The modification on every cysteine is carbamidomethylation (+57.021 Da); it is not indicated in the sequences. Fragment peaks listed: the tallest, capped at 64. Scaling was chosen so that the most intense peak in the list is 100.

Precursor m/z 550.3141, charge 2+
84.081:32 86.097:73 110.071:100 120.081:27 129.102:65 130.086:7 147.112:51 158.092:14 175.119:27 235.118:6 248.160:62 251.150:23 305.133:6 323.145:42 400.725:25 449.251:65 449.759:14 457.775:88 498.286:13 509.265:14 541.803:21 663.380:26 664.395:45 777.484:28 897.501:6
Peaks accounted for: y1+ (147.112), y2+ (248.160), y6+ (664.395), y7+ (777.484), y8++ (457.775), b3+ (323.145), y1-H2O+ (129.102), y1-NH3+ (130.086), b3-H2O+ (305.133), a2+ (158.092), precursor-NH3++ (541.803), internal HL (251.150), immonium K-NH3 (84.081), immonium L/I (86.097), immonium H (110.071), immonium F (120.081)
Interpretation: NAHLAVFVTK
Probability correct: 99%
PTMs: none
Elemental formula: C51H82N14O13
Calculated monoisotopic mass: 1098.6186 Da
Protein: Propionyl-CoA:succinate CoA transferase (scpC, Q88RH5)
Species: Pseudomonas putida
Precursor neutral mass: 1098.614 Da

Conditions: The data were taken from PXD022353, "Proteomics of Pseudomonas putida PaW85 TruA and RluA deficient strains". The material is from Pseudomonas putida KT2440. Sample details: strain: PaW85 (KT2440 isogenic); material: whole cells; genotype: truA deletion; medium: M9 glucose + casamino acids; time: mid-log phase. The digest was prepared with trypsin. Acquired on LTQ Orbitrap XL.